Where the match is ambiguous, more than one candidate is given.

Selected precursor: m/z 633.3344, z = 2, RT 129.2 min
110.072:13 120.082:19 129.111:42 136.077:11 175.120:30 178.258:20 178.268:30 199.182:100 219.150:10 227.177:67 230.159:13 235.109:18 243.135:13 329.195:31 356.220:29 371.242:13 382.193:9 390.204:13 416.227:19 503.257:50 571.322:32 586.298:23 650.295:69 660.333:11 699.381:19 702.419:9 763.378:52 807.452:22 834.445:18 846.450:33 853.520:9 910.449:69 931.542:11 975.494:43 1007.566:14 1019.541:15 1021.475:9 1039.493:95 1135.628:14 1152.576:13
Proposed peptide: LLEFLM(ox)SSPGR [very strong]
Molecular formula: C56H92N14O17S
Monoisotopic mass: 1264.6486 Da
Share of listed intensity explained: 71%
Cleavages seen: 9 of 10
From protein: Phosphate regulon transcriptional regulatory protein PhoB (phoB, Q2KCV3)
Protein's organism: Rhizobium etli
Order not shown by the fragments: P9-G10
Marked peaks: {"a2": 199.18, "y9": 1039.49, "y6": 650.30, "y8": 910.45, "b2": 227.18, "y7": 763.38, "y5": 503.26, "y9-CH4SO": 975.49, "y8-CH4SO": 846.45, "y3": 329.20, "y1": 175.12, "b3": 356.22, "y6-CH4SO": 586.30, "y4": 416.23, "immonium F": 120.08, "y7-CH4SO": 699.38, "int. LEF": 390.20, "y10": 1152.58, "int. LE": 243.14, "y7++": 382.19, "y9-H2O": 1021.48}

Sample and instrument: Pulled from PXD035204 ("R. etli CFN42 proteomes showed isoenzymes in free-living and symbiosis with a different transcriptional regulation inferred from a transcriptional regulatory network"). Species sampled: Rhizobium etli CFN 42. Protein digestion was performed with trypsin. The fragmentation method was HCD, and the measurements were made on LTQ.